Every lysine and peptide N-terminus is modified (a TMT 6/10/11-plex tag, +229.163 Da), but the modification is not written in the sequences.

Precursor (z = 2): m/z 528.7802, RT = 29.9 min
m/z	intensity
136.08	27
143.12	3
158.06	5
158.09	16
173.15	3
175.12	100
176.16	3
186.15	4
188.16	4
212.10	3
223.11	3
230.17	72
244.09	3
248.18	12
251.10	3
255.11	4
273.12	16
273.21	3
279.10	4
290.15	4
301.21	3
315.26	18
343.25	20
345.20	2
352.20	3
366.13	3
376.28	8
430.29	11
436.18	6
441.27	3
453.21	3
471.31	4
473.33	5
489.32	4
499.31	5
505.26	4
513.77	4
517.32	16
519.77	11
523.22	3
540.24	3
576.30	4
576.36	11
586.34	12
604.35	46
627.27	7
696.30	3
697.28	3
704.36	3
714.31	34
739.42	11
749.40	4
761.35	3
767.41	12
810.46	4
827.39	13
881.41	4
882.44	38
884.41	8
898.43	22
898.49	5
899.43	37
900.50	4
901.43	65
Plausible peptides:
1) ISSSYDR 50%
2) LSSSYDR 50%
Neutral mass: 1055.546 Da
Interpreted peaks (best match):
imm(Y) 136.08
y1-NH3 158.09
y1 175.12
internal-SY-CO 223.11
cleaved tag 230.17
internal-SY 251.10
y2-NH3 273.12
internal-YD 279.10
y2 290.15
a1 315.26
b1 343.25
internal-SYD 366.13
b2 430.29
y3-NH3 436.18
y3 453.21
a3 489.32
b3-H2O 499.31
b3 517.32
precursor-H2O++ 519.77
y4-NH3 523.22
y4 540.24
a4 576.36
b4-H2O 586.34
b4 604.35
y5 627.27
y6-H2O 696.30
y6-NH3 697.28
y6 714.31
a5 739.42
b5-H2O 749.40
b5 767.41
b6 882.44

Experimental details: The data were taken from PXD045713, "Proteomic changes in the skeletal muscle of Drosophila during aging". Taxon: Drosophila melanogaster. Recorded for this sample: run type: fraction series; strain: w1118; material: thorax (skeletal muscle), male; mixed conditions: age 1 week and 8 weeks; fraction: 15. The digestion used trypsin. Acquisition: HCD on Orbitrap Fusion.